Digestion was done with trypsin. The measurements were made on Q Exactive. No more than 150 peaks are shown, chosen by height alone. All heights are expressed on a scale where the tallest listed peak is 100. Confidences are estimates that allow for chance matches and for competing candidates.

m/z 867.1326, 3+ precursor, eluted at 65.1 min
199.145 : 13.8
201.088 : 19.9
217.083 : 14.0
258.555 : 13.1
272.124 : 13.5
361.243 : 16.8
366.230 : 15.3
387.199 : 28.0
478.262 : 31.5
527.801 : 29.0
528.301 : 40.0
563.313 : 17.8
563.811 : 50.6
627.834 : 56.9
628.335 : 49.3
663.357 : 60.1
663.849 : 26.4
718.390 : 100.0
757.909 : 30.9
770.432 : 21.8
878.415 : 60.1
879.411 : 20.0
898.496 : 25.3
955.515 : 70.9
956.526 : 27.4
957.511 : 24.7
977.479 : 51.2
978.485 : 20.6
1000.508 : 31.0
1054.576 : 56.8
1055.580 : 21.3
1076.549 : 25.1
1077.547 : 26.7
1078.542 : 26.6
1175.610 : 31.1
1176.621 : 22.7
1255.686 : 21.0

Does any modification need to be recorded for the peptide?
Yes, as follows: carbamidomethylation on C5 and carbamidomethylation on C19.

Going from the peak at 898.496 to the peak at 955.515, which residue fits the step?
Subtraction gives 57.019, which matches the residue mass of glycine (G) (57.021).

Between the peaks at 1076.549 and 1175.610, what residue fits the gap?
The spacing of 99.061 matches valine (V), whose residue mass is 99.068.

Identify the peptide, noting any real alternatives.
RGLLC(+57.02)GLGAGVAEAVVVVC(+57.02)PMETIK - 99%

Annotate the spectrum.
199.145 int(VV) | 201.088 int(AE) | 272.124 int(AEA) | 361.243 y3+ | 478.262 b10++ | 527.801 b11++ | 563.313 b12++ | 627.834 b13++ | 628.335 b13++ 13C | 663.357 b14++ | 718.390 y6+ | 770.432 b7+ | 878.415 y7+ | 879.411 y7+ 13C | 898.496 b9+ | 955.515 b10+ | 956.526 b10+ 13C | 977.479 y8+ | 978.485 y8+ 13C | 1054.576 b11+ | 1055.580 b11+ 13C | 1076.549 y9+ | 1077.547 y9+ 13C | 1078.542 y9+ 13C2 | 1175.610 y10+ | 1176.621 y10+ 13C

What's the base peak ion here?
The ion y6+ gives the peak at m/z 718.390; it corresponds to the last 6 residues (PMETIK), charge 1+.

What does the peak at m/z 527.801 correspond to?
The ion b11++ gives the peak at m/z 527.801; it corresponds to the first 11 residues (RGLLCGLGAGV), charge 2+.

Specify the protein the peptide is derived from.
Tricarboxylate transport protein, mitochondrial (Slc25a1, Q8JZU2), residues 123 to 147.